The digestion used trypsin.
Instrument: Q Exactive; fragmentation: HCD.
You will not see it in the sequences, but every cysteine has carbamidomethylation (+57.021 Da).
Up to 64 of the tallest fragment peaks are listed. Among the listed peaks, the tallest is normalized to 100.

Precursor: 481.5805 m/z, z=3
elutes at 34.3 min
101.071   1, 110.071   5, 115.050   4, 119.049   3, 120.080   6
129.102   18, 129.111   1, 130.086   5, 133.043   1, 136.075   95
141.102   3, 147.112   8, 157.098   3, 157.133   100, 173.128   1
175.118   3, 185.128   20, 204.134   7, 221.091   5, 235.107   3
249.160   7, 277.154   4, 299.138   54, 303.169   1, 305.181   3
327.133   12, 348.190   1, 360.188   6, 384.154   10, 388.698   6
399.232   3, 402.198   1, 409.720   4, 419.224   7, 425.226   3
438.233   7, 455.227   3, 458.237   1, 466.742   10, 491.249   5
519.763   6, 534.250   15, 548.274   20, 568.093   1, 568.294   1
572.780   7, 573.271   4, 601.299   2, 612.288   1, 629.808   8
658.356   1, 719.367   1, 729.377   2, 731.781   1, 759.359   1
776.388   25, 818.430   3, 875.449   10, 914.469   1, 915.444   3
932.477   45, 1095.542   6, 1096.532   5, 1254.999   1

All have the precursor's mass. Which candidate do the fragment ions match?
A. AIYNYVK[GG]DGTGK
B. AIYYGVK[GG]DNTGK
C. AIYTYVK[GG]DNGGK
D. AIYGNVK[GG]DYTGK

AIYYGVK[GG]DNTGK, labeled B. The b and y ions that match come to 13 for A, 16 for B, 7 for C and 9 for D.

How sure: 99%
Identified fragments:
129.102  y(1)-H2O
130.086  y(1)-NH3
136.075  immonium Y
147.112  y(1)
157.098  internal GV
157.133  a(2)
185.128  b(2)
204.134  y(2)
221.091  internal YG
249.160  internal IY-CO
277.154  internal IY
299.138  internal YY-CO
305.181  y(3)
327.133  internal YY
348.190  b(3)
384.154  internal YYG
388.698  y(6)^2+
399.232  internal GVK[GG]
402.198  y(4)-NH3
419.224  y(4)
438.233  y(7)^2+
466.742  y(8)^2+
534.250  y(5)
548.274  y(9)^2+
629.808  y(10)^2+
759.359  y(6)-NH3
776.388  y(6)
875.449  y(7)
914.469  y(8)-H2O
915.444  y(8)-NH3
932.477  y(8)
1095.542  y(9)